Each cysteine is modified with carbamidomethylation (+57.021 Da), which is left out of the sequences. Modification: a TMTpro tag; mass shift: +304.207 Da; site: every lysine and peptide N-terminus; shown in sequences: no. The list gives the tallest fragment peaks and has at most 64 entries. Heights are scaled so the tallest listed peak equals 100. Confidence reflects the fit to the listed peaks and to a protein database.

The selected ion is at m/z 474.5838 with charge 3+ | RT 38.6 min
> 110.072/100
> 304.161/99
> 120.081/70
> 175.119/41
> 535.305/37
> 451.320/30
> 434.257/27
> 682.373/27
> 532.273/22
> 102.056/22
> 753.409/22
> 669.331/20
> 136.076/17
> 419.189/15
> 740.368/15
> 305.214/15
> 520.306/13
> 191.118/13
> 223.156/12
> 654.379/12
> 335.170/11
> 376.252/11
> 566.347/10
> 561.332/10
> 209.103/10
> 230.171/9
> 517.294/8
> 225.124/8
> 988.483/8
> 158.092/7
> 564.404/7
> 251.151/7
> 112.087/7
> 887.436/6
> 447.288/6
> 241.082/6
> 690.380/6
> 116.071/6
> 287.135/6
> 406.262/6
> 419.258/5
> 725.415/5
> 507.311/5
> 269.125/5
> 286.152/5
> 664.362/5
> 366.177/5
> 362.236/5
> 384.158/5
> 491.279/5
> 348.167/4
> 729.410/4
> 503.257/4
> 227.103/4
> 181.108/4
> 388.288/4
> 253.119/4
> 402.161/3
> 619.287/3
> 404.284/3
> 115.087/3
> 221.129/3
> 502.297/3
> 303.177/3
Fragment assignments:
mz,ion
175.12,y1 +R
304.16,y2 +E
419.19,y3 +D
532.27,y4 +I
669.33,y5 +H
335.17,y5++
740.37,y6 +A
887.44,y7 +F
988.48,y8 +T
434.26,b1 +E
535.31,b2 +T
682.37,b3 +F
753.41,b4 +A
158.09,y1-NH3
286.15,y2-H2O
287.14,y2-NH3
402.16,y3-NH3
517.29,b2-H2O
664.36,b3-H2O
406.26,a1
507.31,a2
654.38,a3
725.42,a4
181.11,internal AH-CO
209.10,internal AH
223.16,internal HI-CO
251.15,internal HI
366.18,internal HID
102.06,immonium E
110.07,immonium H
112.09,immonium R-NH3
120.08,immonium F
305.21,intact tag
Match: ETFAHIDER, almost certain
Modifications: only the fixed ones
Monoisotopic mass: 1420.7271 Da
Share of listed intensity explained: 75%
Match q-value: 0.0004

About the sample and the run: Sample: Arabidopsis thaliana. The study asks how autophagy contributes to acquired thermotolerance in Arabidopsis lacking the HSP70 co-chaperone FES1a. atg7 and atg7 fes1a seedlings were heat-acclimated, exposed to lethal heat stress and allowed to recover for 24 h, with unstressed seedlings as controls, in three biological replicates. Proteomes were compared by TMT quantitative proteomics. Sample conditions: material: seedlings; medium: MS solid medium. Cleaved with trypsin. These are HCD spectra acquired on Q Exactive HF.